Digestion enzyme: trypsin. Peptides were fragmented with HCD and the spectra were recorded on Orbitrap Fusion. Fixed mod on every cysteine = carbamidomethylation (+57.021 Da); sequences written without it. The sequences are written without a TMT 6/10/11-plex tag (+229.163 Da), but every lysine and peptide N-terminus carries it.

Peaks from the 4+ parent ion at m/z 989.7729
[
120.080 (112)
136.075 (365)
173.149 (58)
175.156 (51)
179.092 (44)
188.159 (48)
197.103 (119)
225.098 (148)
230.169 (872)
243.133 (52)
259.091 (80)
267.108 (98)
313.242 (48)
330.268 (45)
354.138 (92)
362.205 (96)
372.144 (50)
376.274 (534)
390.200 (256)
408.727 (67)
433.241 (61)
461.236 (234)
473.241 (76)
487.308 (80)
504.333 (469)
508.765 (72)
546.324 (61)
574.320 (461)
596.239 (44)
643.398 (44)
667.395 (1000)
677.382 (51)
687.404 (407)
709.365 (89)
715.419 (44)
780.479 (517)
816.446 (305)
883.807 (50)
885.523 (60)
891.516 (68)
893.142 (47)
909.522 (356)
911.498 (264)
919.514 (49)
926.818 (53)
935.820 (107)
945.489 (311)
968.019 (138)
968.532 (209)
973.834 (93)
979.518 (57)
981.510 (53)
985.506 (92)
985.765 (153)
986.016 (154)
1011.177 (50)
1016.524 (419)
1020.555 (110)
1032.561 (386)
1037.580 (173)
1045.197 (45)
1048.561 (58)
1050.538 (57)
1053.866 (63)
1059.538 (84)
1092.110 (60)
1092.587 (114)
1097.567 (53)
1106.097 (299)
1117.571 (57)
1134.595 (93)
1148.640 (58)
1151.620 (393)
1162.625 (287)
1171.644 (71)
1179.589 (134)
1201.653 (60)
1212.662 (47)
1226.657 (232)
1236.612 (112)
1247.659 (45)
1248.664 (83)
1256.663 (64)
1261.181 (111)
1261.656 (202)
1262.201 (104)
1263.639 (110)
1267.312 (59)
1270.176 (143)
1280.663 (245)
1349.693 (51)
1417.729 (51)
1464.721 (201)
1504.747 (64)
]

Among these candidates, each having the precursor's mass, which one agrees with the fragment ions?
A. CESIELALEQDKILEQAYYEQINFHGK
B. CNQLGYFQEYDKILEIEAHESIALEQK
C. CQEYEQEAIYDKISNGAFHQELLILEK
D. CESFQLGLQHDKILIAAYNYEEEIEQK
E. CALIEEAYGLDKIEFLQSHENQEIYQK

CALIEEAYGLDKIEFLQSHENQEIYQK (E). Match counts for b and y ions: 3 for A, 5 for B, 2 for C, 3 for D and 32 for E.

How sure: near certain
Peak identities: 376.27 y1, 504.33 y2, 667.40 y3, 780.48 y4, 909.52 y5, 1037.58 y6, 1151.62 y7, 1280.66 y8, 1417.73 y9, 709.37 y9^2, 473.24 y9^3, 1504.75 y10, 390.20 b1, 461.24 b2, 574.32 b3, 687.40 b4, 816.45 b5, 945.49 b6, 1016.52 b7, 1179.59 b8, 1236.61 b9, 1349.69 b10, 1464.72 b11, 911.50 b12^2, 1032.56 b14^2, 1106.10 b15^2, 1162.63 b16^2, 1226.66 b17^2, 1270.18 b18^2, 935.82 b20^3, 973.83 b21^3, 1059.54 b23^3, 487.31 y2-NH3, 891.52 y5-H2O, 1020.56 y6-NH3, 1134.60 y7-NH3, 1263.64 y8-NH3, 1097.57 b15-NH3^2, 1261.18 b18-H2O^2, 1261.66 b18-NH3^2, 362.21 a1, 433.24 a2, 546.32 a3, 985.51 precursor-NH3^4, 197.10 SH-CO internal, 225.10 SH internal, 243.13 IE internal, 259.09 EE internal, 267.11 HE internal, 354.14 SHE internal, 643.40 GLDK internal, 715.42 DKIE internal, 120.08 imm(F), 136.08 imm(Y), 230.17 tag ion, 985.77 precursor-NH3^4+i, 986.02 precursor-NH3^4+2i